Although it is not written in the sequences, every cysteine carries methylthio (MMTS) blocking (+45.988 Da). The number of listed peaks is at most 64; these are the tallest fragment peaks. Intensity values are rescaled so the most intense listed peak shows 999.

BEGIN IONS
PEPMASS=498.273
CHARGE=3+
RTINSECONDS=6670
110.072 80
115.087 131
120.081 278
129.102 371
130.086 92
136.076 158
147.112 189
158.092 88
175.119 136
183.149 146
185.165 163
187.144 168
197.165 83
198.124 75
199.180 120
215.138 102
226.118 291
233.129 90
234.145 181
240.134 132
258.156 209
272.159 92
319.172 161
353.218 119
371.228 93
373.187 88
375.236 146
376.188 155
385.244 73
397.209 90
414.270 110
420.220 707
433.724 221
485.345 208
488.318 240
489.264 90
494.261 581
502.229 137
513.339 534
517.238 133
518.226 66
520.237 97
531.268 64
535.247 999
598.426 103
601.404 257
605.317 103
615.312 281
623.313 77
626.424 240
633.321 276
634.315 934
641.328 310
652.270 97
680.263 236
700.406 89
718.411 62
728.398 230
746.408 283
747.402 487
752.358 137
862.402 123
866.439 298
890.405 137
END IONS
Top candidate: EKFDIIIVDTSGR
How sure: high, 99%
Alternative assignments: nothing close
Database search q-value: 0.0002
From protein: Signal recognition particle subunit SRP54 (SRP54, P20424)
Residues: 190-202
Organism: Saccharomyces cerevisiae
Observed mass: 1491.797 Da
Order not shown by the fragments: E1-D4, S11-G12
Assignments:
immonium F	120.081
y1-NH3	158.092
y1	175.119
b2-H2O	240.134
y3	319.172
int(FDI)	376.188
y4	420.220
b4-H2O	502.229
y5-H2O	517.238
b4	520.237
y5	535.247
b5-H2O	615.312
b5	633.321
y6	634.315
a6	718.411
b6-H2O	728.398
b6	746.408
y7	747.402

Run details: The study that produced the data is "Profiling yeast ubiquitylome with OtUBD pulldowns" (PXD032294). Species sampled: Saccharomyces cerevisiae. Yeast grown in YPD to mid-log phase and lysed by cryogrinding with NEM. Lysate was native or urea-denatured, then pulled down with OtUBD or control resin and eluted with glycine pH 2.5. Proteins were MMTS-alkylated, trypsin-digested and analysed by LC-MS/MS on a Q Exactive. Recorded for this sample: material: whole cell lysate, affinity pulldown eluate; medium: YPD; time: mid-exponential phase. enzyme=trypsin. Acquired on Q Exactive.